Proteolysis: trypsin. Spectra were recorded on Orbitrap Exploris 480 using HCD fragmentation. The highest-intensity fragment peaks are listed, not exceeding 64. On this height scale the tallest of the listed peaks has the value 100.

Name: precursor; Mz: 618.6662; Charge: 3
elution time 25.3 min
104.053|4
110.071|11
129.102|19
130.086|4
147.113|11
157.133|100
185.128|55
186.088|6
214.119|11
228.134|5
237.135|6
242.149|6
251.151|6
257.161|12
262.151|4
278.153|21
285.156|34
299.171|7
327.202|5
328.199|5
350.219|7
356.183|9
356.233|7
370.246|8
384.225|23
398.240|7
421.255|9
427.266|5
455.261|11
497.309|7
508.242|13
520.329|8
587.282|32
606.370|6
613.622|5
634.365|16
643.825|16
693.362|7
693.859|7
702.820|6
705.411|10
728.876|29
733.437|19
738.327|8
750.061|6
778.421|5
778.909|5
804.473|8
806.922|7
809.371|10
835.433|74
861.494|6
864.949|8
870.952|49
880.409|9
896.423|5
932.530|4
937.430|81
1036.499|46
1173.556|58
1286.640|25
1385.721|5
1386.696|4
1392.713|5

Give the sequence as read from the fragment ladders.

Precursor record: m/z 618.6662 | charge 3+ | neutral mass 1852.977 Da.

y ladder as read from the C-terminus, with water plus a proton (19.018) as the base:
y1 147.113: +128.095 = K
y2 278.153: +131.040 = M
y4 508.242: +230.089 = tentatively E + T, or M + V, order unknown
y6 738.327: +230.085 = tentatively E + T, order unknown
y7 809.371: +71.044 = A
y8 880.409: +71.038 = A
y9 937.430: +57.021 = G
y10 1036.499: +99.069 = V
y11 1173.556: +137.057 = H
y12 1286.640: +113.084 = L/I
y13 1385.721: +99.081 = V
Between the last y ion and the whole peptide (MH+): 468.26 = an open gap

b series (read from the N-terminus; start 1.007, a proton):
b2 185.128: +184.121 = tentatively A + L/I, order unknown
b3 242.149: +57.021 = G
b4 299.171: +57.022 = G
b5 398.240: +99.069 = V

b 398.240 plus y 1385.721 differs from the neutral mass plus two protons by 71.03 = A

That gives (184.121 Da)GGVAVLHVGAA(230.085 Da)(230.089 Da)MK; these steps do not settle the rest. I and L are not distinguished.

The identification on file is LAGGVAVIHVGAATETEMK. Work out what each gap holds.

184.121: LA, 184.121 by calculation
230.085: TE, 230.090 by calculation
230.089: TE, 230.090 by calculation
Its calculated mass is 1852.972 Da, and the precursor gives 1852.977.

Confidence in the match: 0.99
Peaks accounted for:
  157.133 a2
  937.430 y9
  835.433 y17 2+
  1173.556 y11
  185.128 b2
  870.952 y18 2+
  1036.499 y10
  285.156 internal AGGV
  587.282 y11 2+
  728.876 y14 2+
  1286.640 y12
  278.153 y2
  129.102 y1-H2O
  643.825 y12 2+
  508.242 y4
  147.113 y1
  110.071 imm H
  214.119 internal GGV
  809.371 y7
  880.409 y8
  421.255 internal AVIH
  370.246 a5
  738.327 y6
  350.219 internal VIH
  693.859 y13 2+ iso1
  693.362 y13 2+
  398.240 b5
  299.171 b4
  806.922 y16 2+
  251.151 internal IH
  186.088 internal AGG
  237.135 internal HV
  242.149 b3
  1385.721 y13
  327.202 internal GVAV
  228.134 internal GVA
  104.053 imm M
  130.086 y1-NH3